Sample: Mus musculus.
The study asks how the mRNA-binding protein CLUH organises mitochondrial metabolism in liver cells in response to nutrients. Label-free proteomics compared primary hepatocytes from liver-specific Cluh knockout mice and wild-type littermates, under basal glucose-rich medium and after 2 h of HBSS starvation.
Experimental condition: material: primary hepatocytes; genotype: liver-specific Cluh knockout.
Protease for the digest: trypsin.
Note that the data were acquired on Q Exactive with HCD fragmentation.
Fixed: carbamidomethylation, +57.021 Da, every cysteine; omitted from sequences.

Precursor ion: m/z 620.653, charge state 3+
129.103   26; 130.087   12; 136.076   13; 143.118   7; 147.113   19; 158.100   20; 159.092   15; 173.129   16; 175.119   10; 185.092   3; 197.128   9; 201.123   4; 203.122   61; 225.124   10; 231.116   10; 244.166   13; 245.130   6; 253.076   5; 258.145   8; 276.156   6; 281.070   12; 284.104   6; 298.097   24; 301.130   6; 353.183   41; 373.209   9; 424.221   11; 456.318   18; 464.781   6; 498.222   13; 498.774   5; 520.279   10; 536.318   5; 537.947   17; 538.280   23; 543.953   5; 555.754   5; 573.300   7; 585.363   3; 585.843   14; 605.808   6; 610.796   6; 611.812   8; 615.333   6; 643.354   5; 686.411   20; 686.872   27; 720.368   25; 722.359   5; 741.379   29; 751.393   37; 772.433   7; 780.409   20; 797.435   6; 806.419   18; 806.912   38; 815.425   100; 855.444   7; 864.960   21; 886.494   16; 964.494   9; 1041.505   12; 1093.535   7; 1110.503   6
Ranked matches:
* MVQESDLERHVTFLR, 99%
Modifications: none; Formula: C80H130N24O25S; Explained intensity: 38%; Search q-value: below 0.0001; Residues whose order the peaks leave open: L7-E8, H10-V11, T12-L14
Ions assigned:
175.119	y1
536.318	y4
772.433	y6
464.781	y7^2
585.843	y9^2
643.354	y10^2
686.872	y11^2
751.393	y12^2
815.425	y13^2
543.953	y13^3
864.960	y14^2
231.116	b2
806.419	y13-H2O^2
806.912	y13-NH3^2
203.122	a2
Probably co-isolated: RDTSLFPFEK/2 at m/z 620.32, with y1 147.113, y2 276.156, y4 520.279, b5 573.300, b6 720.368, b8 964.494, b9 1093.535